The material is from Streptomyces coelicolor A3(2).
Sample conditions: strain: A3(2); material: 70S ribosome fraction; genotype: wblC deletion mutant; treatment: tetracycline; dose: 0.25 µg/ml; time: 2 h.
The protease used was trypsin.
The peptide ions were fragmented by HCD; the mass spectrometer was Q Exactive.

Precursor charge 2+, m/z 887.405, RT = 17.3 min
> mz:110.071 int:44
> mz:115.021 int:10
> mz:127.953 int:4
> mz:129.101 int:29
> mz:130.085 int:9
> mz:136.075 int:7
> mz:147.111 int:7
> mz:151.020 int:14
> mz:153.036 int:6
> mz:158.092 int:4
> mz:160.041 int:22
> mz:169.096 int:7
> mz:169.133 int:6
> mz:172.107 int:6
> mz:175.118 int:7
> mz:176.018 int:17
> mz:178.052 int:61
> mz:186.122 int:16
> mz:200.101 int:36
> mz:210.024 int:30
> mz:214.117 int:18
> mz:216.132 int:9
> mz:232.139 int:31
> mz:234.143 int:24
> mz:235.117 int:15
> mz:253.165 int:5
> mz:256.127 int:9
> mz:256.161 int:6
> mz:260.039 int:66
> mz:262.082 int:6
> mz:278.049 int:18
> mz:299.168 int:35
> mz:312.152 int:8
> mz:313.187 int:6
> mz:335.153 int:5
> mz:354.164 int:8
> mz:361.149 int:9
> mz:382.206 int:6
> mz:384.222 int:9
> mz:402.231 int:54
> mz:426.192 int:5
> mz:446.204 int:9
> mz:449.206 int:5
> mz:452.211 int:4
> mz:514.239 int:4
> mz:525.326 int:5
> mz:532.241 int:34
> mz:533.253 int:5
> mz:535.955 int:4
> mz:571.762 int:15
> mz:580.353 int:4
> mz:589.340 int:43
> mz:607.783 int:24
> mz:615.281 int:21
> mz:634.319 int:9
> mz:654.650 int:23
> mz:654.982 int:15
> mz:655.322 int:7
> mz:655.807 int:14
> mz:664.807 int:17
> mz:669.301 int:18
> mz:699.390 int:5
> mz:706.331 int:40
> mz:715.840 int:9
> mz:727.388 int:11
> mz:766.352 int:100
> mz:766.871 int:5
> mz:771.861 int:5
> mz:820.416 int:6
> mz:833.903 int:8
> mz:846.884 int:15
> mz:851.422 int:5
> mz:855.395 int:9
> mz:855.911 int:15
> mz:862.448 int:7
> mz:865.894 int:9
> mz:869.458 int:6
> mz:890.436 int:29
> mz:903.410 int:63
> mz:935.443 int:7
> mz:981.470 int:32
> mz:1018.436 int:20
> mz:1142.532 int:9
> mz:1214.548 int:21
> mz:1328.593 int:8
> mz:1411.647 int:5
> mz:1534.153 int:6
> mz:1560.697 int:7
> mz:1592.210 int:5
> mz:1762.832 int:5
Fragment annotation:
* 110.071 = H immonium
* 158.092 = y1-NH3
* 172.107 = a2
* 175.118 = y1
* 200.101 = b2
* 232.139 = y2
* 299.168 = b3
* 312.152 = int(PVD)
* 361.149 = int(VM[Oxidation]N)
* 382.206 = b4-CH4SO
* 426.192 = int(NPVD)
* 446.204 = b4
* 452.211 = y9 2+
* 514.239 = y6-H2O
* 532.241 = y6
* 607.783 = y12 2+
* 655.807 = y13-H2O 2+
* 664.807 = y13 2+
* 669.301 = y7
* 766.352 = y8
* 903.410 = y9
* 1018.436 = y10
* 1214.548 = y12
* 1328.593 = y13
Candidate peptides:
1. [Carbamyl]-GVVM[Oxidation]NPVDHPHGGGEGR (fairly confident)
Elemental formula: C72H112N26O25S | Matched intensity: 36% | Bonds covered: 11 of 16 | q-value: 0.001 | Protein match: Large ribosomal subunit protein uL2 (rplB, Q9L0D7) | Protein positions: 223-239 | Precursor neutral mass: 1772.795 Da